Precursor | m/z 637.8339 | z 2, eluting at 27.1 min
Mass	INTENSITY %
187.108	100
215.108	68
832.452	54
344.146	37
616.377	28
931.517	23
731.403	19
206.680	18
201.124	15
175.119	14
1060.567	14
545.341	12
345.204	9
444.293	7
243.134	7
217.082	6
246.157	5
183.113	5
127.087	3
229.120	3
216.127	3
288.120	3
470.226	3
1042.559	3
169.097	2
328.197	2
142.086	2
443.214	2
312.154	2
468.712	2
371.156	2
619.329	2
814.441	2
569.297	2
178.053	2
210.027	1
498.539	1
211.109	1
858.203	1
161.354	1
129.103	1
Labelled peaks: y(1) 175.119, y(2) 246.157, y(4) 444.293, y(5) 545.341, y(6) 616.377, y(7) 731.403, y(8) 832.452, y(9) 931.517, y(10) 1060.567, b(3) 344.146, b(4) 443.214, y(3)-NH3 328.197, y(8)-H2O 814.441, y(10)-H2O 1042.559, a(2) 187.108, int VT-H2O 183.113, int VT 201.124, int VE-H2O 211.109, int TD 217.082, int VE 229.120, int TDA 288.120
Ranking:
  DVEVTDATVVAR	confident, 99%
Chemical formula: C53H91N15O21 | Precursor error: +1.5 ppm | Explained intensity: 73% | Bond coverage: 9 of 11 | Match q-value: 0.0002 | From protein: S-layer protein (PFDSM3638_07005, A0A5C0XQN4) | Species: Pyrococcus furiosus | Precursor neutral mass: 1273.653 Da | Order not fixed by the main ion series: D1-V2

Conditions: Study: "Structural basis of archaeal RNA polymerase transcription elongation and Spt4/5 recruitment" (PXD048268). The sample analysed here came from Pyrococcus furiosus. Proteolytic enzyme: trypsin. Acquisition instrument: Q Exactive HF.